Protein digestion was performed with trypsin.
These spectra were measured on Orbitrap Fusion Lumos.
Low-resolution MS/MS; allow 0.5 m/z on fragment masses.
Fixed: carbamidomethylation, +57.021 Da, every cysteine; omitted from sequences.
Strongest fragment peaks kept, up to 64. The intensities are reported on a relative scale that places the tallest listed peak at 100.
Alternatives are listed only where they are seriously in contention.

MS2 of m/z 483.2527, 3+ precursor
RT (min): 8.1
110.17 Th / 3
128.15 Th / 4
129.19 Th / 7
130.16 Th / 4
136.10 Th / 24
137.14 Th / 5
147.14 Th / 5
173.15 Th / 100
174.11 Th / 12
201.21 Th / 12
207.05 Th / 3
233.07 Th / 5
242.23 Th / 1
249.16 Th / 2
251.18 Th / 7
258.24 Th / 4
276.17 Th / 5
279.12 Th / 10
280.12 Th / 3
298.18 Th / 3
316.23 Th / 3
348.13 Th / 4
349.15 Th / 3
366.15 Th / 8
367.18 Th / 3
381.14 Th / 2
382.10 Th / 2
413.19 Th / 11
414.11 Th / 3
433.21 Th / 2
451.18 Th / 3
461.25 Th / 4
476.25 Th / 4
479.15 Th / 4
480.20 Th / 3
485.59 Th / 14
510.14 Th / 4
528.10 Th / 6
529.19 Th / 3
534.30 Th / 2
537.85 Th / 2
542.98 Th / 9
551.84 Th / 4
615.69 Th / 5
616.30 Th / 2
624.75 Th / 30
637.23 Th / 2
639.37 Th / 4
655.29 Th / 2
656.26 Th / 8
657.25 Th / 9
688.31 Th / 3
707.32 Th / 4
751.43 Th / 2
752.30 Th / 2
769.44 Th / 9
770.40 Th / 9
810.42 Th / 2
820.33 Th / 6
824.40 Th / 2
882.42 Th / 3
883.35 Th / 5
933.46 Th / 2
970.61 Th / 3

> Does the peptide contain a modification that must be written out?
The answer is no.

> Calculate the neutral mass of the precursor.
In daltons, 1446.736, from (m/z − 1.00728) × 3.

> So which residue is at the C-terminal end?
K, that is, lysine.

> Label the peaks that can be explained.
y1 at 147.14, y2 at 276.17, y3 at 413.19, y5 at 656.26, y6 at 769.44, y7 at 882.42, y8^2 at 485.59, y9^2 at 542.98, y10^2 at 624.75, b2 at 201.21, b4 at 479.15, y1-H2O at 129.19, y2-H2O at 258.24, y5-NH3 at 639.37, a2 at 173.15, imm. H at 110.17, imm. Y at 136.10, y3 iso1 at 414.11

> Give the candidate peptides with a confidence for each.
SLYDSLIKDHEK (firm, 99%)

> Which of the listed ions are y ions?
y1, y2, y3, y5, y6, y7, y8, y9 and y10.